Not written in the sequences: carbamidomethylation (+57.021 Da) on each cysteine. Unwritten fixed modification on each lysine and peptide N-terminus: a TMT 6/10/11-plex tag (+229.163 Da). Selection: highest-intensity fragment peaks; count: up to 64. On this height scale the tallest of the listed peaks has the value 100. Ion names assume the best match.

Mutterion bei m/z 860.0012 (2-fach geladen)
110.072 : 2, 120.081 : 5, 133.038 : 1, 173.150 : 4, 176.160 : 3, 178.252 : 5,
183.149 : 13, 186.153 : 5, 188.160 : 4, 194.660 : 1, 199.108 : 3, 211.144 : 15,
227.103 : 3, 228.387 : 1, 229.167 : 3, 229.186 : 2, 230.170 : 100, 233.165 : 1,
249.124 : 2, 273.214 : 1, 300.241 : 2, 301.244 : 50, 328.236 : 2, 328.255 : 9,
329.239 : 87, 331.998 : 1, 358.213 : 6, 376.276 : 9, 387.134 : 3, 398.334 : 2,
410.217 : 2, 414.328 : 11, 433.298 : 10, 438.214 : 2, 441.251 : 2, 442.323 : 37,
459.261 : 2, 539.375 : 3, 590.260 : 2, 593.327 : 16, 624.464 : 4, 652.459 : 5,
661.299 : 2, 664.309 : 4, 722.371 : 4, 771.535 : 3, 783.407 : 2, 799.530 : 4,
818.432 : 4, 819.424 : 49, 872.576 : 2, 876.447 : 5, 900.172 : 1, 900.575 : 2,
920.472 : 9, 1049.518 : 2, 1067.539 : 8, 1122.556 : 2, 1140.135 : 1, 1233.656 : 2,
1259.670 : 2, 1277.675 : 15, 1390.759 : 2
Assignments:
120.081 imm(F)
183.149 internal IP-CO
199.108 internal TP
211.144 internal IP
227.103 internal PQ(deam)
230.170 whole tag
249.124 internal FT
301.244 a1
329.239 b1
358.213 internal PLF
376.276 y1
387.134 internal PQ(deam)C
410.217 y5++
414.328 a2
433.298 y2
442.323 b2
459.261 internal PLFT
539.375 b3
593.327 y3
624.464 a4
652.459 b4
722.371 y4
771.535 a5
799.530 b5
819.424 y5
872.576 a6
900.575 b6
920.472 y6
1067.539 y7
1259.670 y9-H2O
1277.675 y9
1390.759 y10
Candidate sequences:
1. VIPLFTPQ(deam)CGK [99%]
Modifications: deamidation on Q8 | Share of listed intensity explained: 86% | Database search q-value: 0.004 | Observed mass: 1717.988 Da

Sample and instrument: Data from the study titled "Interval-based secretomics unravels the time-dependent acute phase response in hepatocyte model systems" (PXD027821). The sample was taken from Homo sapiens. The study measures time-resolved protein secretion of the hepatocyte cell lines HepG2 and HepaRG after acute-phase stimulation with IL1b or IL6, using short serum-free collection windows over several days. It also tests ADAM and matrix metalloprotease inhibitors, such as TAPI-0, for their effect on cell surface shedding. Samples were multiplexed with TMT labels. Sample details: material: secretome (cell culture supernatant). Digestion of the proteins employed trypsin. Analysis was carried out on Q Exactive.